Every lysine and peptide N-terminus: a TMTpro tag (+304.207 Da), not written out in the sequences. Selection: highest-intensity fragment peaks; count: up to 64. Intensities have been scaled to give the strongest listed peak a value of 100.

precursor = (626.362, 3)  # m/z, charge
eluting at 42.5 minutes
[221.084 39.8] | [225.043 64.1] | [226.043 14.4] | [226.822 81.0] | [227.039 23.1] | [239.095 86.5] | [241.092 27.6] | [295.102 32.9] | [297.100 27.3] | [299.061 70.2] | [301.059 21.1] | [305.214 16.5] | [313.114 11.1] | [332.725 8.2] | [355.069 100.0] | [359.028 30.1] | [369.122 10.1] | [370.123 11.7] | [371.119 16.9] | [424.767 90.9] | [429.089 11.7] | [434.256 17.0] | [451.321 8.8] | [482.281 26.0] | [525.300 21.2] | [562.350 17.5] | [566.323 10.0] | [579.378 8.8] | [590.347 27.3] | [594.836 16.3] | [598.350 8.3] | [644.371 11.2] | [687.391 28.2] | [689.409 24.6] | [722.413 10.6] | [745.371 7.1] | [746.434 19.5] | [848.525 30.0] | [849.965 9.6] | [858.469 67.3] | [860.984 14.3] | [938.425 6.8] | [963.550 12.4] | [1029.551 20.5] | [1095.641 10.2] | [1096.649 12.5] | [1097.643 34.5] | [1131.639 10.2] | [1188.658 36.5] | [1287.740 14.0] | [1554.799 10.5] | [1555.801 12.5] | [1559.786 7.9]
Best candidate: EGVVGPAN(deam)GSKPR - firm
Share of listed intensity explained: 30% | Species: Bdellovibrio bacteriovorus | Observed mass: 1876.064 Da
Interpreted peaks: {"848.525": "y5", "424.767": "y5++", "963.550": "y6", "482.281": "y6++", "1131.639": "y8", "566.323": "y8++", "1188.658": "y9", "594.836": "y9++", "1287.740": "y10", "644.371": "y10++", "722.413": "y12++", "434.256": "b1", "590.347": "b3", "689.409": "b4", "746.434": "b5", "1029.551": "b8", "562.350": "a3", "305.214": "whole tag"}

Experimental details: The sample was digested using trypsin. Acquired on Orbitrap Fusion Lumos.